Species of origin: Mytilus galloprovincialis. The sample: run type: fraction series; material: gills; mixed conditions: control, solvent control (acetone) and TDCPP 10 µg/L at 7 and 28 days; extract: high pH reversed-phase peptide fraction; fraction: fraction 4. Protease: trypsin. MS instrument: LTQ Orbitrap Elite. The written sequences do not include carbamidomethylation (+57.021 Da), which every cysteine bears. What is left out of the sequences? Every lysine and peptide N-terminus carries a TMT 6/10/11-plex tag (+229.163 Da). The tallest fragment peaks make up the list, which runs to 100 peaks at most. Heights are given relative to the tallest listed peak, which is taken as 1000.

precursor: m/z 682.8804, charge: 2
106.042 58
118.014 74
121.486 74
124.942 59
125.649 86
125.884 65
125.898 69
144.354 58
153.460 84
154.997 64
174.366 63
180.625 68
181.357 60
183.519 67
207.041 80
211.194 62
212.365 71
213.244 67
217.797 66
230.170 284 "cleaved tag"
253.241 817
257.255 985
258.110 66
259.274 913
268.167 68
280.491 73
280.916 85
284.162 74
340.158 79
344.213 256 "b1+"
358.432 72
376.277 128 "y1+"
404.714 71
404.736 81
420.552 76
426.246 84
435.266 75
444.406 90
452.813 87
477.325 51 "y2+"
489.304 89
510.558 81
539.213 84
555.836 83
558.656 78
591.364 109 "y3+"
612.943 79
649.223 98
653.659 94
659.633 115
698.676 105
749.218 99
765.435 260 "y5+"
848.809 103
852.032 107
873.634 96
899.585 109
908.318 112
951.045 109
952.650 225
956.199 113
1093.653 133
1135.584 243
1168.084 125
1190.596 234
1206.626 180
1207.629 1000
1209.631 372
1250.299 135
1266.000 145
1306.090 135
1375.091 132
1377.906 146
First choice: NQQSSNTK
How sure: fairly confident, 90%
PTMs: only the fixed ones | Error: +0.1 ppm | Explained intensity: 10% | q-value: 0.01 | From protein: CD109 antigen (MGAL_10B009140, A0A8B6GYA0) | Protein positions: 1280-1287 | Organism: Mytilus galloprovincialis | Measured neutral mass: 1363.746 Da | Residues the ladder does not order: none